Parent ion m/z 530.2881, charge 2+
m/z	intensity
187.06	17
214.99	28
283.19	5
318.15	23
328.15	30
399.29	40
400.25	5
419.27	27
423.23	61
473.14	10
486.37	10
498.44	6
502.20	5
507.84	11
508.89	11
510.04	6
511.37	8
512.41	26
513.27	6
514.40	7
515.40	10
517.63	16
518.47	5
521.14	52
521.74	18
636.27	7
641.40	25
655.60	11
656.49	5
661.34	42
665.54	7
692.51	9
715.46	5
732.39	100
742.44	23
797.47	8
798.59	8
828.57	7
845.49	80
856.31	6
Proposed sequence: DVIAELTNGK
Probability: 99%
PTMs: none; Formula: C45H78N12O17; Theoretical neutral mass: 1058.5608 Da; Precursor mass error: +0.8 ppm; Share of listed intensity explained: 72%; Cleavages seen: 6 of 9; Protein match: ATP synthase subunit alpha (atpA, A0A1M6DXS7); Location: 561-570; Neutral mass: 1058.562 Da; Stretches of unproven order: D1-V2, E5-L6, G9-K10
Identified fragments: {"y3 +NGK": 318.15, "y4 +T": 419.27, "y6 +EL": 661.34, "y7 +A": 732.39, "y8 +I": 845.49, "y8++": 423.23, "b2 +DV": 214.99, "b3 +I": 328.15, "b4 +A": 399.29, "b6 +EL": 641.40, "b7 +T": 742.44, "b8 +N": 856.31, "y5-H2O": 514.40, "y7-NH3": 715.46, "a2 or y2-NH3": 187.06, "precursor-H2O++": 521.14, "b4 iso1": 400.25}

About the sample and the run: Sample details: medium: YCFA medium. Digestion was done with trypsin. Fragmentation used: CID. Expect fragment mass errors of up to 0.5 m/z.